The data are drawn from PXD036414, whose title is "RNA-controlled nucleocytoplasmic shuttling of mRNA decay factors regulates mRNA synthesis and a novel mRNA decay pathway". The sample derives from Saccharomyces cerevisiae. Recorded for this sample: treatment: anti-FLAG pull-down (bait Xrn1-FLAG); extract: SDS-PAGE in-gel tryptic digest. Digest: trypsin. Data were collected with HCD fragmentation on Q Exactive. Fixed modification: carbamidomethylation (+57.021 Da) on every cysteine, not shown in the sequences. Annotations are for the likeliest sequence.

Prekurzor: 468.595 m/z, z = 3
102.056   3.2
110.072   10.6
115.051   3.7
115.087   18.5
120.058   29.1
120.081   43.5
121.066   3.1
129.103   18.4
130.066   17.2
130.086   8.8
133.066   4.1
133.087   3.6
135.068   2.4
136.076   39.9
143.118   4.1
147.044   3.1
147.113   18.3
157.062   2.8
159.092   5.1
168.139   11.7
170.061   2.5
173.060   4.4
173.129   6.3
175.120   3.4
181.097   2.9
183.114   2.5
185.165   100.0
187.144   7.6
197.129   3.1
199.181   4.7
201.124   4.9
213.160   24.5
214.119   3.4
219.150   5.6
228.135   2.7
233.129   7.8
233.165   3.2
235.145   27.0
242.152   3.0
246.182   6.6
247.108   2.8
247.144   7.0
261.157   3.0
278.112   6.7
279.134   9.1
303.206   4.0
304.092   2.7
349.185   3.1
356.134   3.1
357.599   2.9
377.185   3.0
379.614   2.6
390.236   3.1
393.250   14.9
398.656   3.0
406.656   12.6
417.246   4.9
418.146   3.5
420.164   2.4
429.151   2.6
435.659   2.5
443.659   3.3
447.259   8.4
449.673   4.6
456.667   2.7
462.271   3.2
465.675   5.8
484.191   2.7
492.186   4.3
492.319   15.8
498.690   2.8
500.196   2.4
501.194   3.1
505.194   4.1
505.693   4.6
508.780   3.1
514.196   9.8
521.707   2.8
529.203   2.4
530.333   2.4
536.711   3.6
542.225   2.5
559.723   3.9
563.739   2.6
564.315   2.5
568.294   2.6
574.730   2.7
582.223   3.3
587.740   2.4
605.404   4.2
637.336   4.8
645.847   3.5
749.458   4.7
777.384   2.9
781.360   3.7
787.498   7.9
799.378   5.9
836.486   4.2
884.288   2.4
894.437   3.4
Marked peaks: 147.113 -> y1 +K; 246.182 -> y2 +V; 393.250 -> y3 +F; 197.129 -> y3++; 492.319 -> y4 +V; 605.404 -> y5 +L; 303.206 -> y5++; 749.458 -> y7 +GS; 836.486 -> y8 +S; 645.847 -> y11++ +W(diox)HV; 568.294 -> b4; 799.378 -> b7 +SGS; 129.103 -> y1-H2O; 130.086 -> y1-NH3; 637.336 -> y11-NH3++; 781.360 -> b7-H2O; 447.259 -> int(SLVF); 110.072 -> immonium H; 120.081 -> immonium F; 159.092 -> immonium W
Possible sequences:
* IW(diox)HVSGSLVFVK: 85%
Chemical formula: C67H102N16O17
Calculated monoisotopic mass: 1402.7609 Da
Species: Saccharomyces cerevisiae
Measured neutral mass: 1402.763 Da
Order taken from the database: W2-V4, G6-S7